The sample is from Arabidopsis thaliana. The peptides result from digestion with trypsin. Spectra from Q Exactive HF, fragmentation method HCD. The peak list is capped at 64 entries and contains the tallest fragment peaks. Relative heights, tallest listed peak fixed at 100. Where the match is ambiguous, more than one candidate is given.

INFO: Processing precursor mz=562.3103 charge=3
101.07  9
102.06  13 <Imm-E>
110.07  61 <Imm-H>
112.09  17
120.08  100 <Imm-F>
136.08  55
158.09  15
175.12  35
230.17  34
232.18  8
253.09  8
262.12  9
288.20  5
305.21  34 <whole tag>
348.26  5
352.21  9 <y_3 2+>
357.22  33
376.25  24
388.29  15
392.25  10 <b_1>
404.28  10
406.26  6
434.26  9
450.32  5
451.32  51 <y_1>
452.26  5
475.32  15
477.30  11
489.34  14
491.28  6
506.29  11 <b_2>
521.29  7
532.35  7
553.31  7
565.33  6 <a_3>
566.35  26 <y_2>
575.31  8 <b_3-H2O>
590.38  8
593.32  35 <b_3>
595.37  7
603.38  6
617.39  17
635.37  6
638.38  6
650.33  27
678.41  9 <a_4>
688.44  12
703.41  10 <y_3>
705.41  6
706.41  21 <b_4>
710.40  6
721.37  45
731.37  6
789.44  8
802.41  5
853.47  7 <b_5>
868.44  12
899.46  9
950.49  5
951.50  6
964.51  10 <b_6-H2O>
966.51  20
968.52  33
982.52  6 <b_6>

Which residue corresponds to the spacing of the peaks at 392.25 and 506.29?
Measured gap 114.04 versus residue mass 114.04: a match to asparagine (N).

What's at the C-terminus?
K = lysine.

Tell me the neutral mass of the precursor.
Using (m/z − 1.00728) × 3, the mass is 1683.909 Da.

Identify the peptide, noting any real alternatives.
[TMTpro]-SNSLFEHDK[TMTpro]
Confidence: 99%
Close rivals: n/a
Probable co-eluting peptide: [TMTpro]-TALTPPASGSEVPR/3 at m/z 562.98, with 175.12 [y_1] | 477.30 [b_2] | 590.38 [b_3] | 731.37 [y_7] | 802.41 [y_8] | 899.46 [y_9]